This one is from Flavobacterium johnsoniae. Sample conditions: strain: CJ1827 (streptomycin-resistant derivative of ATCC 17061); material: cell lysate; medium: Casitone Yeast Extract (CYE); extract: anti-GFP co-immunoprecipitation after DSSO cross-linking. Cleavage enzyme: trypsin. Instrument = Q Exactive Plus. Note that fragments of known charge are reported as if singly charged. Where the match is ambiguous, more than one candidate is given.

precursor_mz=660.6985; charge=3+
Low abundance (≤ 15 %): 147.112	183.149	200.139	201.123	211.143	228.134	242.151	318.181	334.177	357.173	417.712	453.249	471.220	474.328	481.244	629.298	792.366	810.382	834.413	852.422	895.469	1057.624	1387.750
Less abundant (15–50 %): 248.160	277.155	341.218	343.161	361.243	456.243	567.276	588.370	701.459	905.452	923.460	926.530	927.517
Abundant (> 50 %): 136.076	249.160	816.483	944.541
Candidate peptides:
- YIGFIGGSGAIQDINLITK [0.99]
Share of listed intensity explained: 89%
Source protein: Esterase/lipase-like protein (Fjoh_0134, A5FNQ1)
Residues: 173-191
Residues the ladder does not order: Y1-I2, I5-G9
Identified fragments:
mz,ion
136.08,Imm-Y
147.11,y1
200.14,int IN-CO
228.13,int IN
242.15,int IQ
248.16,y2
249.16,a2
277.16,b2
318.18,int IGF
334.18,b3
341.22,int INL
343.16,int DIN
361.24,y3
453.25,a4
456.24,int DINL
471.22,int QDIN
474.33,y4
481.24,b4
588.37,y5
701.46,y6
816.48,y7
834.41,b9-H2O
852.42,b9
895.47,a10
905.45,b10-H2O
923.46,b10
926.53,y8-H2O
927.52,y8-NH3
944.54,y8
1057.62,y9